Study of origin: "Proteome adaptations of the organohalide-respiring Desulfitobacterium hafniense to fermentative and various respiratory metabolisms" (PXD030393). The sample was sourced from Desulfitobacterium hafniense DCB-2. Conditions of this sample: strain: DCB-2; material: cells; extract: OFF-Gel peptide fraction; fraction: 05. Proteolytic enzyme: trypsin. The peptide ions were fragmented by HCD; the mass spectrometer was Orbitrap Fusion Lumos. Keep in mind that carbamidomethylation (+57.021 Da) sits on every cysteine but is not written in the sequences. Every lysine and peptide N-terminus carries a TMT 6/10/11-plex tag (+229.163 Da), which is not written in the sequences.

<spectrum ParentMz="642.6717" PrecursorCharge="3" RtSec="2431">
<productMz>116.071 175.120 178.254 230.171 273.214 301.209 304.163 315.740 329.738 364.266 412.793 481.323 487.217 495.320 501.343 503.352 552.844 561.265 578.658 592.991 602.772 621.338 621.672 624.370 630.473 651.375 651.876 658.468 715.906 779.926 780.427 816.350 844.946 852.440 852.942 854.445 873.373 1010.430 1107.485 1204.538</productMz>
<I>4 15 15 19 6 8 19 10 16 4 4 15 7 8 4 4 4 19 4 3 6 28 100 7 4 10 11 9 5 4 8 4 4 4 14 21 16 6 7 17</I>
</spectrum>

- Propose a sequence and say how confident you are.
  1) AKPPHGGM(ox)DQEER (98%)

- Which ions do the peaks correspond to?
  175.120 [y1+]; 230.171 [cleaved tag]; 273.214 [a1+]; 301.209 [b1+]; 304.163 [y2+]; 329.738 [b2++]; 495.320 [b5++]; 561.265 [y4+]; 621.338 [precursor-CH4SO+++]; 630.473 [a2+]; 658.468 [b2+]; 816.350 [y7-CH4SO+]; 873.373 [y8-CH4SO+]; 1010.430 [y9-CH4SO+]; 1107.485 [y10-CH4SO+]; 1204.538 [y11-CH4SO+]

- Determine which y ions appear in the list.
  y1, y2 and y4.